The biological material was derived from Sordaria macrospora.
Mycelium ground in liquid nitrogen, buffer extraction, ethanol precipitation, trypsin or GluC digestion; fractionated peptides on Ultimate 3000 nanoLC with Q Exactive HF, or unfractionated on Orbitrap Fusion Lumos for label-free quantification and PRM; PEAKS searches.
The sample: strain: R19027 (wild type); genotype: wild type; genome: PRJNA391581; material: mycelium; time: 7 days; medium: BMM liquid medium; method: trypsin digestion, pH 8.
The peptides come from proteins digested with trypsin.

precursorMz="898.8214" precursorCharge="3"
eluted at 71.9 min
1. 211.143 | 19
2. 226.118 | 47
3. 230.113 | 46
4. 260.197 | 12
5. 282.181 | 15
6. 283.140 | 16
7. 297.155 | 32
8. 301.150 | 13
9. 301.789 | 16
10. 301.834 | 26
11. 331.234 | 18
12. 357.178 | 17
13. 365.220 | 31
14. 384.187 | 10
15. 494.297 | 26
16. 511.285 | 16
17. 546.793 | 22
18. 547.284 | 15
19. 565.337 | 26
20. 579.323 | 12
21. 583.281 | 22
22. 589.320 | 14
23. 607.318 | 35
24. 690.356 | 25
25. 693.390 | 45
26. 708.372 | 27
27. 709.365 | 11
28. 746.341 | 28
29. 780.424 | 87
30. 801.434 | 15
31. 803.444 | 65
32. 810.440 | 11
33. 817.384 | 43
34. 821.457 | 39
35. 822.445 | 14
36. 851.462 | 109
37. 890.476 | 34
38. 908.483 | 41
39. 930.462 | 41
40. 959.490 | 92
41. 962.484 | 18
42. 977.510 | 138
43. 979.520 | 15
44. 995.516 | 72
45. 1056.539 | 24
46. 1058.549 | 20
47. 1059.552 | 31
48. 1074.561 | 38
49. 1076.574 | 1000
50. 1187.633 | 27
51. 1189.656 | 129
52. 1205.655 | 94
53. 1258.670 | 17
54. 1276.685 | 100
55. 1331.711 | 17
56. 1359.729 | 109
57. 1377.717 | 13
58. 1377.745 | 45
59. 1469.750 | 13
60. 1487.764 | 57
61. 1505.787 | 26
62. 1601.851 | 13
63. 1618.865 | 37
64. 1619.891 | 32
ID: ELNIHTISSPLATQLPQASGAAYALK, 0.99
Modifications: none
Precursor error: +1.3 ppm
Matched intensity: 84%
Bonds covered: 20 of 25
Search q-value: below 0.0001
Protein match: 2-oxoisovalerate dehydrogenase subunit alpha (SMACR_00684, A0A8S8ZZA9)
Position in protein: 215-240
Measured neutral mass: 2693.442 Da
Order not shown by the fragments: E1-N3, I4-H5, G20-A21, L25-K26
Annotated peaks: 211.14 [int. PL]; 226.12 [int. PQ]; 230.11 [int. TQ]; 260.20 [y2+]; 282.18 [int. PLA]; 283.14 [int. ATQ-H2O]; 297.16 [int. PQA]; 301.15 [int. ATQ]; 331.23 [y3+]; 357.18 [b3+]; 384.19 [int. PQAS]; 494.30 [y4+]; 511.29 [int. PLATQ]; 546.79 [b10++]; 565.34 [y5+]; 579.32 [a5+]; 607.32 [b5+]; 690.36 [b6-H2O+]; 693.39 [y7+]; 708.37 [b6+]; 780.42 [y8+]; 801.43 [b15-NH3++]; 803.44 [b7-H2O+]; 821.46 [b7+]; 851.46 [y9+]; 890.48 [b8-H2O+]; 908.48 [b8+]; 962.48 [y10-NH3+]; 977.51 [b9-H2O+]; 979.52 [y10+]; 995.52 [b9+]; 1058.55 [y11-H2O+]; 1059.55 [y11-NH3+]; 1074.56 [b10-H2O+]; 1076.57 [y11+]; 1187.63 [b11-H2O+]; 1189.66 [y12+]; 1205.66 [b11+]; 1258.67 [b12-H2O+]; 1276.69 [b12+]; 1359.73 [b13-H2O+]; 1377.75 [b13+]; 1505.79 [b14+]; 1601.85 [b15-NH3+]; 1618.87 [b15+]